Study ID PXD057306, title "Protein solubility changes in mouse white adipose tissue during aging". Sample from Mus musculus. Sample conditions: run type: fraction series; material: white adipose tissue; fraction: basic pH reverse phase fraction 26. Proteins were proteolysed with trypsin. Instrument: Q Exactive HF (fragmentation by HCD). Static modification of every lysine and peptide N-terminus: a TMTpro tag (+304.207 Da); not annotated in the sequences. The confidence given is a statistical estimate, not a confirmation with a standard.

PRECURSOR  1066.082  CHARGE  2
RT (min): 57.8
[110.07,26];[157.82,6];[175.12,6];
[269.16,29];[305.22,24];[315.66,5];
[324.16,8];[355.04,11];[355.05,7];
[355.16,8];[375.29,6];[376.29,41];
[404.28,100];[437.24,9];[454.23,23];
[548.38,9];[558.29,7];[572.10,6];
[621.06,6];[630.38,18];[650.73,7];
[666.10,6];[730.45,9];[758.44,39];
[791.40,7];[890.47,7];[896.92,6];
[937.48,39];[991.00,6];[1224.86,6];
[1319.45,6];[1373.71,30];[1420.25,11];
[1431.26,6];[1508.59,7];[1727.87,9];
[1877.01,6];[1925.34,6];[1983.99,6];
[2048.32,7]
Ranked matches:
1. VPEQPPELPQLDSQHL (prob. 90%)
PTMs: only the fixed ones | Elemental formula: C89[13C]7H152N22[15N]2O30 | Calculated mass: 2130.1282 Da | Matched intensity: 71% | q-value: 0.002 | Protein match: Nucleobindin-1 (Nucb1, Q02819) | Residues: 444-459 | Organism: Mus musculus | Residues whose order the peaks leave open: P2-E3, P5-L8, P9-Q14, H15-L16
Fragment assignments: 269.16 y2, 937.48 y8, 1373.71 y12, 1727.87 y15, 404.28 b1, 630.38 b3, 758.44 b4, 376.29 a1, 730.45 a4, 324.16 int PPE, 355.16 int PEQ, 437.24 int PPEL, 454.23 int PQLD, 110.07 imm. H, 305.22 cleaved tag